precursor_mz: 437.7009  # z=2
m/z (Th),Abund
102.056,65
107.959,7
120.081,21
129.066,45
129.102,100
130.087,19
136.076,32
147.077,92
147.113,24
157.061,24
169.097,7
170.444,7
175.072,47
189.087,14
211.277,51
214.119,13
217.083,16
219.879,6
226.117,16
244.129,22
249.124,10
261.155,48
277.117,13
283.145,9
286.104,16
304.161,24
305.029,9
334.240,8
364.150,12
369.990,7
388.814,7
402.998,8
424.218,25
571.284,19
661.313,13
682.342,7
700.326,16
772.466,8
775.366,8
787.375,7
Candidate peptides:
- SSEFYNK	confident, 99%
Modifications: none
Calculated monoisotopic mass: 873.3868 Da
Matched intensity: 70%
Backbone bonds with an ion: 5 of 6
Source protein: Enolase (eno, P37869)
Organism: Bacillus subtilis
Measured neutral mass: 873.387 Da
Peptide ends: one end was not made by the enzyme
Stretches of unproven order: none
Ion assignments: y(1) at 147.113, y(2) at 261.155, y(3) at 424.218, y(4) at 571.284, y(5) at 700.326, b(2) at 175.072, y(1)-H2O at 129.102, y(1)-NH3 at 130.087, y(2)-NH3 at 244.129, b(2)-H2O at 157.061, b(3)-H2O at 286.104, a(2) at 147.077, int SE-CO at 189.087, int SE at 217.083, int EF-CO at 249.124, int EF at 277.117, int SEF at 364.150, imm(E) at 102.056, imm(F) at 120.081, imm(Y) at 136.076

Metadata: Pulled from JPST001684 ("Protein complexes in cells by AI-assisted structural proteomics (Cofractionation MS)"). The sample under study is from Bacillus subtilis subsp. subtilis str. 168. Enzyme used for proteolysis: trypsin. Instrument used: Q Exactive.